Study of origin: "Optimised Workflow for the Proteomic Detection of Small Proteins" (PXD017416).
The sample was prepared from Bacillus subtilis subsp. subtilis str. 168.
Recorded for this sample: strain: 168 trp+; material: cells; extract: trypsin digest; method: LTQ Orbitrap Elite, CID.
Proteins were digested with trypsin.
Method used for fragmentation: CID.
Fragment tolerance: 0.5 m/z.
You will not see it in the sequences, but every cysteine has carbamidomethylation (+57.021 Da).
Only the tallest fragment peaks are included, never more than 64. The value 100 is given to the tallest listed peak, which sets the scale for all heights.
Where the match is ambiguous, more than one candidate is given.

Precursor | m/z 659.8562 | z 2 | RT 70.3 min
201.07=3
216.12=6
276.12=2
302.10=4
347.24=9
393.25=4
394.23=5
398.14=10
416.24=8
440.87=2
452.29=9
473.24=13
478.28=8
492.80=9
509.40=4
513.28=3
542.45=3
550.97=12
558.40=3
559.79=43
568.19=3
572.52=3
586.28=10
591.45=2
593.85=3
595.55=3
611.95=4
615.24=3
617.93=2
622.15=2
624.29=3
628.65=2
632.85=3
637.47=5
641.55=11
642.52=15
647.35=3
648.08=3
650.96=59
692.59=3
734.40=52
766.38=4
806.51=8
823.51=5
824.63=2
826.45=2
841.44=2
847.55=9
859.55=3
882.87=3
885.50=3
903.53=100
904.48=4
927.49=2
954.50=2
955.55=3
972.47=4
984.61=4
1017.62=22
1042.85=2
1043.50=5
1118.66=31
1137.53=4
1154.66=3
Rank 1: SITNPNTIMSIK, 99%
Modified residues: none | Theoretical neutral mass: 1317.6962 Da | Explained intensity: 63% | Backbone bonds with an ion: 7 of 11 | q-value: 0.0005 | From protein: Chaperone protein DnaK (dnaK, P17820) | Order taken from the database: S1-I2, N6-T7, S10-K12
Peaks accounted for:
201.07=3 b(2)
216.12=6 ?
276.12=2 ?
302.10=4 b(3)
347.24=9 y(3)
393.25=4 ?
394.23=5 ?
398.14=10 b(4)-H2O
416.24=8 b(4)
440.87=2 ?
452.29=9 y(8)(2+)
473.24=13 ?
478.28=8 y(4)
492.80=9 ?
509.40=4 y(9)(2+)
513.28=3 b(5)
542.45=3 ?
550.97=12 y(10)-H2O(2+)
558.40=3 ?
559.79=43 y(10)(2+)
568.19=3 ?
572.52=3 ?
586.28=10 ?
591.45=2 y(5)
593.85=3 ?
595.55=3 ?
611.95=4 ?
615.24=3 ?
617.93=2 ?
622.15=2 ?
624.29=3 ?
628.65=2 ?
632.85=3 ?
637.47=5 ?
641.55=11 ?
642.52=15 ?
647.35=3 ?
648.08=3 ?
650.96=59 prec-H2O(2+)
692.59=3 ?
734.40=52 ?
766.38=4 ?
806.51=8 y(7)
823.51=5 b(8)-H2O
824.63=2 b(8)-H2O 13C
826.45=2 ?
841.44=2 b(8)
847.55=9 ?
859.55=3 ?
882.87=3 ?
885.50=3 y(8)-H2O
903.53=100 y(8)
904.48=4 y(8) 13C
927.49=2 ?
954.50=2 b(9)-H2O
955.55=3 b(9)-NH3
972.47=4 b(9)
984.61=4 ?
1017.62=22 y(9)
1042.85=2 ?
1043.50=5 ?
1118.66=31 y(10)
1137.53=4 ?
1154.66=3 b(11)-H2O